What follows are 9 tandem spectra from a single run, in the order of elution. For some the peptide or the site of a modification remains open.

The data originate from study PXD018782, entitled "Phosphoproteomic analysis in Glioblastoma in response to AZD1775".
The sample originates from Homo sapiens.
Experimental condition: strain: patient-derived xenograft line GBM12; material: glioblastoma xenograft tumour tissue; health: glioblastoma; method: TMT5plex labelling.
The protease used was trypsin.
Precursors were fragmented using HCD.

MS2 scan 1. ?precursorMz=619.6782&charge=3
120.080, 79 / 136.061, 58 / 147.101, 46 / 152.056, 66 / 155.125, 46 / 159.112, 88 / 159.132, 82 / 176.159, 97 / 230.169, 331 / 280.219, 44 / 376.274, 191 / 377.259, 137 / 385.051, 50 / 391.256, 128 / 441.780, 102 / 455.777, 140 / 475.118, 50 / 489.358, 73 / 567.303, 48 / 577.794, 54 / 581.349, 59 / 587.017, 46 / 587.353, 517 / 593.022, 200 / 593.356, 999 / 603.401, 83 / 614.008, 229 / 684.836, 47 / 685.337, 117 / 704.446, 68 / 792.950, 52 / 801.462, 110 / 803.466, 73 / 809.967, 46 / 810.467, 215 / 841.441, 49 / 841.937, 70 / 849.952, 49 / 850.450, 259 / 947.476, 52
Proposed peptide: [TMT6plex]-K[TMT6plex]GHEY[Phospho]TNIK[TMT6plex] (0.99)
Precursor error: -2.1 ppm
Explained intensity: 26%
Protein: Tyrosine-protein phosphatase non-receptor type 11 (PTPN11, Q06124)
Annotation:
230.17  cleaved tag
614.01  precursor-NH3+++
376.27  y1
455.78  b4++
391.26  b3++
603.40  y3
489.36  y2
704.45  y4
947.48  y5
684.84  b7++
587.02  precursor-H3PO4+++

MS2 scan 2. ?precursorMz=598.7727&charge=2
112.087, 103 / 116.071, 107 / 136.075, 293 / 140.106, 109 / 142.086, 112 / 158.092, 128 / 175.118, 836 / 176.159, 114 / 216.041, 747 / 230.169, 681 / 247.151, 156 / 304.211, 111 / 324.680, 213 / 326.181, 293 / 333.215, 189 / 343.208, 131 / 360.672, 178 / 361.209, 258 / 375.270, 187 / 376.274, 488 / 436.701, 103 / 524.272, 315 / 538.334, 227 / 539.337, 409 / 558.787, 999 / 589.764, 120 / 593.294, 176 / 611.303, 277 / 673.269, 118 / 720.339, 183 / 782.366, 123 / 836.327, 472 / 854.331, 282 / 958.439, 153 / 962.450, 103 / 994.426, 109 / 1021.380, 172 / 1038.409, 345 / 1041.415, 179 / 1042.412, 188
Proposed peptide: [TMT6plex]-MYSY[Phospho]PAR (0.99)
Precursor error: +0.7 ppm
Explained intensity: 52%
Protein: Heterogeneous nuclear ribonucleoproteins C1/C2 (HNRNPC, P07910)
Annotation:
175.12  y1
216.04  immonium Y(ph)
230.17  cleaved tag
836.33  y6
524.27  b2
136.08  immonium Y
326.18  y3-NH3
854.33  b4
611.30  b3
361.21  b1
333.22  a1
593.29  b3-H2O
343.21  y3
158.09  y1-NH3
589.76  precursor-H2O++
673.27  y5
112.09  immonium R-NH3

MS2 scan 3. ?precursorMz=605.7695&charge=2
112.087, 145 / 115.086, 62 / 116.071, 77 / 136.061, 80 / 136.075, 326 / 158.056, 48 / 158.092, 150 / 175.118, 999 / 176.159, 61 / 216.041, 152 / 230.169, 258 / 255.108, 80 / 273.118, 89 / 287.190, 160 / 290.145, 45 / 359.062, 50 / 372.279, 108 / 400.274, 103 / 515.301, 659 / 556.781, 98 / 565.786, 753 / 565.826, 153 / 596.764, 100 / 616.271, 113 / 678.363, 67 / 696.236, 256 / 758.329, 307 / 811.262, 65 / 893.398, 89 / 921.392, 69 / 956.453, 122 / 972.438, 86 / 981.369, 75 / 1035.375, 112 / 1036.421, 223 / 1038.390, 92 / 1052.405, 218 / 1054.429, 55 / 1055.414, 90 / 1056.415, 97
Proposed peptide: [TMT6plex]-GIDYY[Phospho]DR (0.65) or [TMT6plex]-GIDY[Phospho]YDR (0.35)
Protein: Solute carrier family 12 member 4 (SLC12A4, Q9UP95)
Annotation under the best match:
175.12  y1
515.30  b3
136.08  immonium Y
230.17  cleaved tag
696.24  y4
1036.42  b6
287.19  b1
216.04  immonium Y(ph)
158.09  y1-NH3
112.09  immonium R-NH3
372.28  a2
400.27  b2
596.76  precursor-H2O++
556.78  precursor-H3PO4++
893.40  a5
273.12  y2-NH3
921.39  b5
678.36  b4
811.26  y5
359.06  int(Y[Phospho]D)
290.15  y2

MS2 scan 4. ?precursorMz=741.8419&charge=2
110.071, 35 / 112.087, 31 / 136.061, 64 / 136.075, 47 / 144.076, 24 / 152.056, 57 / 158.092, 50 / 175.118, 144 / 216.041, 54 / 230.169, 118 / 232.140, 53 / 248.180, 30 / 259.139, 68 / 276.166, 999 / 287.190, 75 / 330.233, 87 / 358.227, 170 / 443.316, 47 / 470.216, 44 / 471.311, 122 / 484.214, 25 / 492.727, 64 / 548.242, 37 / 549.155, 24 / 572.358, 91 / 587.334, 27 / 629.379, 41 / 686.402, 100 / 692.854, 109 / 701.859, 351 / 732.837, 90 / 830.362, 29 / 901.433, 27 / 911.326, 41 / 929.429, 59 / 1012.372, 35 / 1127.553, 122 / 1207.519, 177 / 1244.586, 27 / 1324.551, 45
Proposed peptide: [TMT6plex]-GALTGGY[Phospho]YDTR (0.95)
Precursor error: -4.2 ppm
Explained intensity: 72%
Protein: Structural maintenance of chromosomes protein 3 (SMC3, Q9UQE7)
Annotation:
276.17  y2
1207.52  b9
358.23  b2
175.12  y1
471.31  b3
230.17  cleaved tag
692.85  precursor-H3PO4++
686.40  b6
572.36  b4
732.84  precursor-H2O++
330.23  a2
287.19  b1
259.14  y2-NH3
929.43  b7
216.04  immonium Y(ph)
158.09  y1-NH3
443.32  a3
136.08  immonium Y
629.38  b5
911.33  y7
1012.37  y8
112.09  immonium R-NH3
901.43  a7

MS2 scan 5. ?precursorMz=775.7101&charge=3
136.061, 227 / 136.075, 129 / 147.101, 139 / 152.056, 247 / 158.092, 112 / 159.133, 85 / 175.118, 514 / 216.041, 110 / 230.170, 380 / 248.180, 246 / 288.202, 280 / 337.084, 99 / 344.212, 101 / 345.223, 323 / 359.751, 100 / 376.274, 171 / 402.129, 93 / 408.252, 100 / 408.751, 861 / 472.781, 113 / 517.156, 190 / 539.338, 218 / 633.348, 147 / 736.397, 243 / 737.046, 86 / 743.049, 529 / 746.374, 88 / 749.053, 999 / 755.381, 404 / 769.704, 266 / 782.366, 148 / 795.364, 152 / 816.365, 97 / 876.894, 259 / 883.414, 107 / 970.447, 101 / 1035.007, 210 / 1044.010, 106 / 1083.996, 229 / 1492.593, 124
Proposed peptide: [TMT6plex]-NK[TMT6plex]DQGTYEDY[Phospho]VEGLR (0.70) or [TMT6plex]-NK[TMT6plex]DQGTY[Phospho]EDYVEGLR (0.30)
Protein: Myosin light polypeptide 6 (MYL6, P60660)
Annotation under the best match:
408.75  b3++
743.05  precursor-H3PO4+++
175.12  y1
755.38  b9++
230.17  cleaved tag
345.22  y3
288.20  y2
769.70  precursor-H2O+++
876.89  b10++
633.35  b7++
136.08  immonium Y
1492.59  y12-NH3
472.78  b4++
158.09  y1-NH3
216.04  immonium Y(ph)
344.21  b1
816.37  y6
746.37  b9-H2O++

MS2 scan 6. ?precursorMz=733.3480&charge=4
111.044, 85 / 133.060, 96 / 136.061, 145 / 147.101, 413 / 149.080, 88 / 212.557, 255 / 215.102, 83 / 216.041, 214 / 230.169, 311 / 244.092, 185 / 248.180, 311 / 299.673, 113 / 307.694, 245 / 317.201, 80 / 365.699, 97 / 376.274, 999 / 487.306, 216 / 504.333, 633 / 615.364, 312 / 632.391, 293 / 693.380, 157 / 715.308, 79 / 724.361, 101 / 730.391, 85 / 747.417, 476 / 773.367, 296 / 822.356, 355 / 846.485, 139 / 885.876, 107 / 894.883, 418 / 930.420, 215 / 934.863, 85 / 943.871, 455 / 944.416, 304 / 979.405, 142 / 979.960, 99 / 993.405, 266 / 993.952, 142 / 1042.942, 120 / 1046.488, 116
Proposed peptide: [TMT6plex]-SS[Phospho]GSGSSVADERVDY[Phospho]VVVDQQK[TMT6plex] (0.35) or [TMT6plex]-SSGS[Phospho]GSSVADERVDY[Phospho]VVVDQQK[TMT6plex] (0.25) or [TMT6plex]-SSGSGS[Phospho]SVADERVDY[Phospho]VVVDQQK[TMT6plex] (0.20) or [TMT6plex]-SSGSGSS[Phospho]VADERVDY[Phospho]VVVDQQK[TMT6plex] (0.10)
Protein: GRB2-associated-binding protein 1 (GAB1, Q13480)
Annotation under the best match:
376.27  y1
504.33  y2
747.42  y4
943.87  b15++
894.88  b15-H3PO4++
822.36  b14++
615.36  y3-NH3
230.17  cleaved tag
944.42  b16-H3PO4++
773.37  b14-H3PO4++
632.39  y3
993.41  b16++
487.31  y2-NH3
216.04  immonium Y(ph)
244.09  int(DQ)
993.95  b17-H3PO4++
846.49  y5
1042.94  b17++
1046.49  b10-H3PO4
365.70  y4-NH3++
934.86  b15-H2O++
730.39  y4-NH3
215.10  int(VD)
317.20  b1
715.31  b12++

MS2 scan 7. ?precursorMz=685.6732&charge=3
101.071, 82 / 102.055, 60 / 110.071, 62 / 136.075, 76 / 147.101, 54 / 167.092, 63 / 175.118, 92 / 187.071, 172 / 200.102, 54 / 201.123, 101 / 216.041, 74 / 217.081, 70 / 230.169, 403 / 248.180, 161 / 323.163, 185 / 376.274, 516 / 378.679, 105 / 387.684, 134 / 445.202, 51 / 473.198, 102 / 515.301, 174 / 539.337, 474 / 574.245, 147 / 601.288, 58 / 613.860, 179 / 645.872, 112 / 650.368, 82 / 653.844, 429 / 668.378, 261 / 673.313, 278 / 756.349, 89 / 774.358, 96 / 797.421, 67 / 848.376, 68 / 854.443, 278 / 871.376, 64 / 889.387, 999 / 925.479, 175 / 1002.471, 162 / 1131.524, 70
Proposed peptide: [TMT6plex]-Y[Phospho]TVTDLQAGEEYK[TMT6plex] (0.99)
Precursor error: -1.8 ppm
Explained intensity: 72%
Protein: Titin (TTN, Q8WZ42)
Annotation:
889.39  b5
376.27  y1
539.34  y2
230.17  cleaved tag
673.31  b3
854.44  y5
668.38  y3
925.48  y6
187.07  int(GE)
1002.47  b6
574.25  b2
473.20  b1
201.12  int(TV)
774.36  b4
756.35  b4-H2O
650.37  y3-H2O
101.07  immonium Q
136.08  immonium Y
216.04  immonium Y(ph)
217.08  int(TD)
797.42  y4
871.38  b5-H2O
102.06  immonium E
200.10  int(QA)
445.20  a1

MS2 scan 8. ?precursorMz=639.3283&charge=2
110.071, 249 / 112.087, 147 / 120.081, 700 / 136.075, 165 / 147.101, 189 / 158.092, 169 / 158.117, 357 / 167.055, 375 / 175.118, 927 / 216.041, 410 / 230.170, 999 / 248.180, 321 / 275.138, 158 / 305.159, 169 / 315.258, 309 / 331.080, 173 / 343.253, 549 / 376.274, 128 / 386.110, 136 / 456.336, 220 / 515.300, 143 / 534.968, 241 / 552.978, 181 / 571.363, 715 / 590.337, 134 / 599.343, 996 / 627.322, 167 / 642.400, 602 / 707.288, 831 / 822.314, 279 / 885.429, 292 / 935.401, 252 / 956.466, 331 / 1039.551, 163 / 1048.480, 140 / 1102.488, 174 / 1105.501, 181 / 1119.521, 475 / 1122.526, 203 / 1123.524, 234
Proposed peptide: [TMT6plex]-LIDAY[Phospho]AFR (0.99)
Precursor error: +0.1 ppm
Explained intensity: 61%
Protein: Phosphorylase b kinase gamma catalytic chain, skeletal muscle/heart isoform (PHKG1, Q16816)
Annotation:
230.17  cleaved tag
175.12  y1
707.29  y5
571.36  b3
120.08  immonium F
642.40  b4
343.25  b1
216.04  immonium Y(ph)
956.47  b6
315.26  a1
885.43  b5
822.31  y6
935.40  y7
456.34  b2
305.16  y2-NH3
158.09  y1-NH3
136.08  immonium Y
112.09  immonium R-NH3
386.11  int(AY[Phospho]A)
590.34  precursor-H3PO4++

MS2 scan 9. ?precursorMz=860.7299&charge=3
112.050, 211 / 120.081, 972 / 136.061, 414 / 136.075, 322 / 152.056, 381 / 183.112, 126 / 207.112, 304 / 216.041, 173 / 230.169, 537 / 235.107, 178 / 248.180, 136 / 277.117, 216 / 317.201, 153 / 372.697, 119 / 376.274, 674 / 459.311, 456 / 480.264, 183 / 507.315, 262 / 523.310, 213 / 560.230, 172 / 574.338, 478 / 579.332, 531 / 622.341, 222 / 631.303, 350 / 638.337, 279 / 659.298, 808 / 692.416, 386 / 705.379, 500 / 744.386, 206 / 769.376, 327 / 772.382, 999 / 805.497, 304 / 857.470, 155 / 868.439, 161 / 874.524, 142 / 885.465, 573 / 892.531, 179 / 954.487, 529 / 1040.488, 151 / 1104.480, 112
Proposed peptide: [TMT6plex]-SY[Phospho]VILSFENNGDYM[Oxidation]DMK[TMT6plex] (0.35) or [TMT6plex]-SY[Phospho]VILSFENNGDYMDM[Oxidation]K[TMT6plex] (0.30) or [TMT6plex]-SYVILSFENNGDY[Phospho]MDM[Oxidation]K[TMT6plex] (0.25)
Protein: Platelet-derived growth factor receptor alpha (PDGFRA, P16234)
Annotation under the best match:
772.38  b4
120.08  immonium F
659.30  b3
376.27  y1
885.47  b5
230.17  cleaved tag
954.49  b6-H2O
705.38  y4-CH4SO
631.30  a3
769.38  y4
136.08  immonium Y
207.11  int(SF-CO)
507.32  y2
622.34  y3
277.12  int(FE)
744.39  a4
235.11  int(SF)
216.04  immonium Y(ph)
560.23  b2
868.44  y5-CH4SO
857.47  a5
317.20  b1
1040.49  y7-CH4SO
1104.48  y7